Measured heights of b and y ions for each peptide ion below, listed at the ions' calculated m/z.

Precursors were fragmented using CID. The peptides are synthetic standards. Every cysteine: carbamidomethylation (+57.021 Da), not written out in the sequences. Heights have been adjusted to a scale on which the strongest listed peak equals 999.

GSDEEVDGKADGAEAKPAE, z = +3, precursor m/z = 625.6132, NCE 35
219.098 10 y2
260.088 50 b3
316.150 170 y3
322.666 30 y6++
358.185 50 y7++
386.695 20 y8++
389.130 70 b4
444.245 200 y4
459.196 20 b9++
479.727 90 y10++
494.715 40 b10++
515.282 529 y5
518.173 160 b5
543.775 110 y11++
552.228 190 b11++
572.286 260 y12++
580.739 50 b12++
616.257 80 b13++
617.241 80 b6
629.799 40 y13++
644.325 529 y6
679.333 999 y14++
680.779 440 b14++
715.362 120 y7
716.297 200 b15++
732.268 140 b7
743.855 509 y15++
772.384 180 y8
780.345 140 b16++
789.290 40 b8
808.376 420 y16++
828.871 30 b17++
864.390 450 b18++
865.889 200 y17++
887.411 60 y9
917.385 50 b9
958.448 60 y10
988.422 50 b10
1103.449 50 b11
1160.470 20 b12
1231.507 20 b13
1431.587 10 b15

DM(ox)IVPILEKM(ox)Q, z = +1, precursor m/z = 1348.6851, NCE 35
422.207 40 y3
475.222 30 b4
551.249 70 y4
664.333 210 y5
685.359 30 b6
798.443 80 b7
874.470 999 y7
927.486 200 b8
973.539 150 y8
1055.581 60 b9
1086.623 50 y9
1202.616 330 b10
1233.658 320 y10

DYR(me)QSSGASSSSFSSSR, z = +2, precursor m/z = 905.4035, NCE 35
670.315 10 y6
751.337 10 b6
757.348 30 y7
766.358 10 y15++
844.380 10 y8
847.890 999 y16++
931.412 20 y9
1059.470 10 y11
1146.502 10 y12
1233.534 30 y13
1361.593 30 y14

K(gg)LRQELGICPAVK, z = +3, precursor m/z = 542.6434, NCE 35
246.181 20 y2
287.655 50 y5++
317.218 30 y3
320.698 40 b4++
344.197 70 y6++
356.229 140 b2
372.707 40 y7++
385.219 280 b5++
414.271 230 y4
429.249 130 y8++
441.761 999 b6++
470.272 430 b7++
493.771 20 y9++
512.330 40 b3
526.814 250 b8++
557.800 50 y10++
574.302 460 y5
606.830 140 b9++
635.850 390 y11++
640.389 40 b4
655.356 20 b10++
687.386 190 y6
690.874 80 b11++
692.392 110 y12++
740.409 90 b12++
744.407 989 y7
769.432 160 b5
857.491 100 y8
882.516 110 b6
939.537 70 b7
1052.621 20 b8

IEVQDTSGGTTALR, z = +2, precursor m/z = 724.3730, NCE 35
243.134 260 b2
288.203 120 y2
342.202 120 b3
359.240 90 y3
460.288 190 y4
470.261 100 b4
553.775 150 y11++
561.336 110 y5
585.288 270 b5
603.310 999 y12++
618.357 230 y6
667.831 100 y13++
675.378 549 y7
686.336 150 b6
762.410 470 y8
773.368 120 b7
830.389 90 b8
863.458 400 y9
887.411 50 b9
978.485 659 y10
988.458 90 b10
1089.506 100 b11
1106.544 460 y11
1160.543 70 b12
1205.612 280 y12
1273.627 100 b13

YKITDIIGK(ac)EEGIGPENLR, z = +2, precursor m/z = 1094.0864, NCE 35
402.246 50 y3
405.250 50 b3
506.297 30 b4
557.280 10 y10++
621.324 150 b5
628.341 160 y5
666.856 20 b11++
685.363 789 y6
734.408 160 b6
783.928 10 y14++
798.447 110 y7
828.946 60 b15++
847.492 330 b7
855.468 460 y8
904.514 80 b8
948.507 20 y17++
984.511 260 y9
1012.555 40 y18++
1074.619 240 b9
1113.553 360 y10
1203.662 170 b10
1283.659 190 y11
1332.705 240 b11
1340.680 999 y12
1389.726 60 b12
1453.765 450 y13
1502.810 450 b13
1559.832 100 b14
1566.849 270 y14
1681.875 80 y15
1782.923 120 y16
1785.927 40 b16
1896.007 50 y17
1899.970 20 b17

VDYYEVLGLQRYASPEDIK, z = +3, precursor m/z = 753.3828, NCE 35
260.197 60 y2
375.224 20 y3
378.166 90 b3
539.780 140 y9++
541.229 60 b4
601.319 100 y5
603.809 210 y10++
660.351 240 y11++
668.848 410 b11++
670.272 170 b5
688.862 999 y12++
745.404 400 y13++
759.388 60 y7
769.340 110 b6
785.899 90 b13++
794.938 430 y14++
829.415 60 b14++
859.460 729 y15++
882.424 290 b7
922.452 180 y8
939.446 70 b8
940.991 619 y16++
942.462 140 b16++
999.976 50 b17++
1022.523 889 y17++
1052.530 90 b9
1056.518 20 b18++
1080.036 190 y18++
1180.589 30 b10
1336.690 10 b11

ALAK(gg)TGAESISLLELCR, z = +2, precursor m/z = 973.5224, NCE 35
335.150 80 y2
428.730 50 b8++
448.234 310 y3
472.246 80 b9++
498.303 170 b4
502.284 30 y8++
528.788 50 b10++
572.304 30 b11++
577.276 679 y4
599.351 250 b5
610.321 10 y10++
645.840 50 y11++
656.373 90 b6
674.350 50 y12++
685.388 50 b13++
690.360 490 y5
724.874 30 y13++
727.410 200 b7
749.909 20 b14++
803.444 230 y6
806.451 40 b15++
845.943 280 y14++
856.452 509 b8
881.462 490 y15++
886.467 30 b16++
890.476 999 y7
938.004 160 y16++
943.484 250 b9
1003.560 220 y8
1056.568 420 b10
1090.593 599 y9
1143.600 130 b11
1219.635 390 y10
1256.684 320 b12
1290.672 140 y11
1347.694 629 y12
1369.769 340 b13
1448.741 699 y13
1498.811 230 b14
1611.895 140 b15
1771.926 40 b16

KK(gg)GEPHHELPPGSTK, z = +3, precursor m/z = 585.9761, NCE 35
248.160 10 y2
335.193 20 y3
371.240 40 b2
392.214 10 y4
396.212 40 b6++
414.727 10 y8++
464.741 250 b7++
483.256 529 y9++
489.267 70 y5
529.262 400 b8++
551.786 70 y10++
557.304 999 b4
600.312 849 y11++
634.331 30 b10++
654.357 10 b5
664.833 20 y12++
682.857 30 b11++
693.344 80 y13++
699.404 230 y7
711.368 50 b12++
754.884 40 b13++
791.416 260 b6
805.408 40 b14++
814.413 290 y14++
828.446 180 y8
965.505 120 y9
1170.601 20 b9

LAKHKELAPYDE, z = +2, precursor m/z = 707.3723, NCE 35
263.087 20 y2
426.151 20 y3
446.274 10 b8++
450.282 10 b4
494.801 20 b9++
523.203 430 y4
551.264 20 y9++
576.332 210 b10++
578.377 50 b5
594.241 160 y5
615.312 160 y10++
633.846 999 b11++
650.830 50 y11++
820.504 160 b7
836.367 20 y7
891.541 509 b8
964.462 80 y8
988.594 20 b9
1101.521 210 y9
1151.657 10 b10
1266.684 10 b11

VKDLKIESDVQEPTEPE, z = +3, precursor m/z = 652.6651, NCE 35
245.113 130 y2
572.256 60 y5
628.348 30 b11++
692.870 80 b12++
791.920 30 b14++
856.441 999 b15++